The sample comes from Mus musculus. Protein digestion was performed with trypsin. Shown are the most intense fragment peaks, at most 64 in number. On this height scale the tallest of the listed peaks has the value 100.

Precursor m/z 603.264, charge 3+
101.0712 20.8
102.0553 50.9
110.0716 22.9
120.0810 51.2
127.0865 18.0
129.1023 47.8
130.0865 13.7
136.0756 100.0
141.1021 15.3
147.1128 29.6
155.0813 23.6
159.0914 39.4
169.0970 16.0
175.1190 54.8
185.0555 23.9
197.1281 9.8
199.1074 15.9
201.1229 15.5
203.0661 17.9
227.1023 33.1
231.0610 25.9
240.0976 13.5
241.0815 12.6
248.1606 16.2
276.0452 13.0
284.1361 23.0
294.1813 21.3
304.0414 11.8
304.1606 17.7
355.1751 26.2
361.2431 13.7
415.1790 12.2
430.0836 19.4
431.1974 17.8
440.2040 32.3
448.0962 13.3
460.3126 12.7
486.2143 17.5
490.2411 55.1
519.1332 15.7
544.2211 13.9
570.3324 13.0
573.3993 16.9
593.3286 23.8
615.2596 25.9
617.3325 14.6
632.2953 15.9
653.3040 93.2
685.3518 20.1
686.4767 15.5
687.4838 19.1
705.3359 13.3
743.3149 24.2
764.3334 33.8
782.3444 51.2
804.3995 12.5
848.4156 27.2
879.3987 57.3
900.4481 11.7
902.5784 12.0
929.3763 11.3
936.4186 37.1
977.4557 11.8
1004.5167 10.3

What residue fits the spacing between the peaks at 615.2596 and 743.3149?
That is a gap of 128.0553, so it matches glutamine (Q) (residue mass 128.0586).

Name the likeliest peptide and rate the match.
APWMEQEGPEYWER, probability 99%

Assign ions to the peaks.
175.1190: y1+ +R
304.1606: y2+ +E
490.2411: y3+ +W
653.3040: y4+ +Y
782.3444: y5+ +E
879.3987: y6+ +P
440.2040: y6++
936.4186: y7+ +G
169.0970: b2+ +AP
355.1751: b3+ +W
486.2143: b4+ +M
615.2596: b5+ +E
743.3149: b6+ +Q
929.3763: b8+ +EG
764.3334: y5-H2O+
431.1974: y6-H2O++
141.1021: a2+
127.0865: internal GP-CO
155.0813: internal GP
199.1074: internal PE-CO
227.1023: internal PE
415.1790: internal PWM
544.2211: internal PWME
101.0712: Q immonium
102.0553: E immonium
136.0756: Y immonium
159.0914: W immonium